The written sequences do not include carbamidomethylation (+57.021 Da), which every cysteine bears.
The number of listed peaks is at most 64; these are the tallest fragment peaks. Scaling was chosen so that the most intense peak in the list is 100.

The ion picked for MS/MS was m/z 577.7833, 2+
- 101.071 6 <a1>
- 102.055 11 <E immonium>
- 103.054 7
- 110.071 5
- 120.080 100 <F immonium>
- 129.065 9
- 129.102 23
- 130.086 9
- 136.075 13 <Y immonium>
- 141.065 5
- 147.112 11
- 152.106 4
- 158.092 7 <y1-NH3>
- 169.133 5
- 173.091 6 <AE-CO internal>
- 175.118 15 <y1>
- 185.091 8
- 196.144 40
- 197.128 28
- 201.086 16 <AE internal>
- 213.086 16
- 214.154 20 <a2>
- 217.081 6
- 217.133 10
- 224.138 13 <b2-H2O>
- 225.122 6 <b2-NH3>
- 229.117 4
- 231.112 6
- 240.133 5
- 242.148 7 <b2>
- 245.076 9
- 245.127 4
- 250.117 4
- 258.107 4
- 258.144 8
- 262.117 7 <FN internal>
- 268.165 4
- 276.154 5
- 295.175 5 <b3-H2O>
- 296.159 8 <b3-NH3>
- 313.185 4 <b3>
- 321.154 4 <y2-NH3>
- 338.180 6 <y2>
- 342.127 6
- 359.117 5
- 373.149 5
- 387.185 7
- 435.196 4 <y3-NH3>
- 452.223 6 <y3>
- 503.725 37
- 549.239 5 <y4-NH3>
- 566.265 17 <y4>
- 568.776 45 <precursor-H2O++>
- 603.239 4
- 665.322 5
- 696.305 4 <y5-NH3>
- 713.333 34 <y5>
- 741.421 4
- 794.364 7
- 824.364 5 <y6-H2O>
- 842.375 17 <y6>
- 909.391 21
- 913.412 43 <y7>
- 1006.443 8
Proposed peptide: QLAEFNNYR (prob. 0.99)
Chemical formula: C51H75N15O16; Precursor error: +0.4 ppm; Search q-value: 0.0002; Observed mass: 1153.552 Da; Stretches of unproven order: Q1-L2
Probably mixed in: FPDENFQEK, charge 2, m/z 577.26; its peaks: y1 147.112, b2 245.127, y2 276.154, b5 603.239, y5 665.322, y6 794.364, y7 909.391, y8 1006.443

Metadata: Sample source (organism): Brugia malayi. Conditions of this sample: material: microfilariae; time: microfilariae; treatment: PNGase F deglycosylation in 18O water; extract: total tryptic peptides (no enrichment). The peptides come from proteins digested with trypsin. MS/MS on Q Exactive, fragmentation by HCD.